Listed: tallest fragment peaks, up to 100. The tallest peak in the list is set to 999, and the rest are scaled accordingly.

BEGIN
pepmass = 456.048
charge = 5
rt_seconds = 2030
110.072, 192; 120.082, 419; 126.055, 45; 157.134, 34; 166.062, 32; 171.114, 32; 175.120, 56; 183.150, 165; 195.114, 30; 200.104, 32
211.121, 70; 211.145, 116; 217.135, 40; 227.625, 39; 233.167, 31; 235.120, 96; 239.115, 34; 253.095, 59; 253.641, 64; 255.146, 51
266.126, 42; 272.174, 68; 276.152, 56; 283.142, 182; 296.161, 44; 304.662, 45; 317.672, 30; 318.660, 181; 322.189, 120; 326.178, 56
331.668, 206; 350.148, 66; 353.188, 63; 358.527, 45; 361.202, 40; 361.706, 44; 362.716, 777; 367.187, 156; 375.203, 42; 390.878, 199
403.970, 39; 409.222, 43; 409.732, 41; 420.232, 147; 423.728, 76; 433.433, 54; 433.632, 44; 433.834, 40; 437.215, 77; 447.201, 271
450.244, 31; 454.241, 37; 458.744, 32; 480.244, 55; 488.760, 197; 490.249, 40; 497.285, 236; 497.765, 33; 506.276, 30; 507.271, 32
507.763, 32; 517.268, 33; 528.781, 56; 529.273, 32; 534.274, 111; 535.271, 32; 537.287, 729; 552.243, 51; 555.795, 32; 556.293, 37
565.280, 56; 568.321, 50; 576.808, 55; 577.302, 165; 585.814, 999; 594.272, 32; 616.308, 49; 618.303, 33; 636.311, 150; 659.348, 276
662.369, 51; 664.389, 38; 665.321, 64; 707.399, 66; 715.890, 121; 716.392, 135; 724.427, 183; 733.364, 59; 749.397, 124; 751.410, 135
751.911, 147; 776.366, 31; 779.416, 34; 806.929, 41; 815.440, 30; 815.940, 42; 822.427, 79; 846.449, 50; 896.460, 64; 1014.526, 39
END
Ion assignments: y1 +R 175.120, y2 +P 272.174, y4 +PQ 497.285, y6 +AR 724.427, y6++ 362.716, y7++ +D 420.232, y8++ +H 488.760, y8+++ 326.178, y9++ +P 537.287, y9+++ 358.527, y10++ +P 585.814, y10+++ 390.878, y11++ +F 659.348, y12++ +L 715.890, y13++ +A 751.410, y14++ +Q 815.440, y19^5 433.433, b2 +IP 211.145, b8 846.449, b8++ 423.728, y2-NH3 255.146, y6-NH3 707.399, y7-NH3 822.427, y8-NH3++ 480.244, y10-H2O++ 576.808, y10-NH3++ 577.302, y14-NH3++ 806.929, a2 183.150, internal PP 195.114, internal QA 200.104, internal TH-CO 211.121, internal PH 235.120, internal TH 239.115, internal HD 253.095, internal HQ 266.126, internal PPT 296.161, internal PHD 350.148, internal PTTH 437.215, internal PPHD 447.201, internal PPTTH 534.274, internal PTTHQ 565.280, internal PTTHQA 636.311, imm. H 110.072, imm. F 120.082, y19^5 M+1 433.632, y19^5 M+2 433.834, y12++ M+1 716.392, y13++ M+1 751.911, y14++ M+1 815.940
Candidates, best first: {"IPPTTHQALFPPHDARPQPR": "99%"}
Mods: none | Chemical formula: C103H158N32O27 | Cleavages seen: 14 of 19 | Protein match: Stabilizer of axonemal microtubules 5 (SAXO5, Q8NA69) | Location: 167-186 | Protein's organism: Homo sapiens | Residues the ladder does not order: P3-H6, A15-R16, P17-Q18

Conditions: Organism: Homo sapiens. The protein sample was treated with trypsin for digestion. Fragmentation was done with HCD.